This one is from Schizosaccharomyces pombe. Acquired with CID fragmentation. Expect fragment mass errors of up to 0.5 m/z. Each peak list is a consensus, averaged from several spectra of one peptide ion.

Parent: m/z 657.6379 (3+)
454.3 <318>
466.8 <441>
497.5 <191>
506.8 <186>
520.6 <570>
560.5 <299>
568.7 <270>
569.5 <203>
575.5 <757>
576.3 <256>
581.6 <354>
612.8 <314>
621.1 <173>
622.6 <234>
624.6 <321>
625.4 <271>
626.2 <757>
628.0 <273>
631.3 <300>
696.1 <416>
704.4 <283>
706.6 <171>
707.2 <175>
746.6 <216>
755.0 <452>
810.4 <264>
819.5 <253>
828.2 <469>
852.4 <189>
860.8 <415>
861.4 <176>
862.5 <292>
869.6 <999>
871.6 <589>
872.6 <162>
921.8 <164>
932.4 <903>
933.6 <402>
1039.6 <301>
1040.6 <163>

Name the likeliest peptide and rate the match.
NDSFVTHHTPGAFPNDSK
Confidence: 0.99
Runners-up: none in contention

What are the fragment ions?
y(5) (560.5); y(9) (932.4); y(9)²⁺ (466.8); y(15)²⁺ (828.2); y(16)²⁺ (871.6); y(16)³⁺ (581.6); b(9) (1039.6); b(9)²⁺ (520.6); b(10)²⁺ (568.7); b(13)²⁺ (706.6); b(16)²⁺ (869.6); y(9) isotope (933.6); b(9) isotope (1040.6)

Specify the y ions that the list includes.
y5, y9, y15 and y16.

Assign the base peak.
The signal at m/z 869.6 is annotated b(16)²⁺: the first 16 residues (NDSFVTHHTPGAFPND), charge 2+.

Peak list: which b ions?
b9, b10, b13 and b16.

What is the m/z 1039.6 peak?
mz=1039.6; ion=b(9); description=the first 9 residues (NDSFVTHHT), charge 1+